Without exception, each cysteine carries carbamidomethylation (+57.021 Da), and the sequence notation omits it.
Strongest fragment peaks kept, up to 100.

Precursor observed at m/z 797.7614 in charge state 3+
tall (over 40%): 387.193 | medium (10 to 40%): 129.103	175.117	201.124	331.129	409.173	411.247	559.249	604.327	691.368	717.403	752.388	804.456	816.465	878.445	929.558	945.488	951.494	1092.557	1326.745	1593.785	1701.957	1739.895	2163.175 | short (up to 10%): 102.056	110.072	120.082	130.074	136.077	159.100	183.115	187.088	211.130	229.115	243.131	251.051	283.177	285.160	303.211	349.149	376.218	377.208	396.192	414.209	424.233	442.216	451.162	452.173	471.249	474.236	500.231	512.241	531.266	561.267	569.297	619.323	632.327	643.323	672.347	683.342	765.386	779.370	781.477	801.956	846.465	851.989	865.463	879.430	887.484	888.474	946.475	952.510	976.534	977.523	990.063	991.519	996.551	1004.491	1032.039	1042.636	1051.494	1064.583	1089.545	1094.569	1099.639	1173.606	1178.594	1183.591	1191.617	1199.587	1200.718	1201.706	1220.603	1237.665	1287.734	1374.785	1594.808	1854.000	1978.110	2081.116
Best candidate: EVGQYLVVESSTGIIVIWDKR, probability 0.90
PTMs: none | Chemical formula: C109H175N27O33 | Calculated monoisotopic mass: 2390.2846 Da | Precursor error: -9.3 ppm | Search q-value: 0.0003 | Protein's organism: Homo sapiens | Residues whose order the peaks leave open: E1-V2, G3-Q4, Y5-L6, T12-G13, W18-D19
Fragment annotation:
* 102.056 = a1
* 136.077 = Y immonium
* 175.117 = y1
* 201.124 = a2
* 229.115 = b2
* 303.211 = y2
* 349.149 = int(GQY)
* 396.192 = b4-H2O
* 559.249 = b5-H2O
* 604.327 = y4
* 672.347 = b6-H2O
* 717.403 = y5
* 801.956 = y14^2
* 816.465 = y6
* 888.474 = b8
* 929.558 = y7
* 1042.636 = y8
* 1200.718 = y10
* 1287.734 = y11
* 1374.785 = y12
* 1701.957 = y15
* 1978.110 = y17
* 2163.175 = y19

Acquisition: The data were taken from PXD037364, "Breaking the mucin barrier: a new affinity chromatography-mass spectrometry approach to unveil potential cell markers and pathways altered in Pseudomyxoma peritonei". Organisms in this study: Homo sapiens and Trypanosoma cruzi cruzi. Proteolytic enzyme: trypsin. Spectra were acquired on TripleTOF 6600.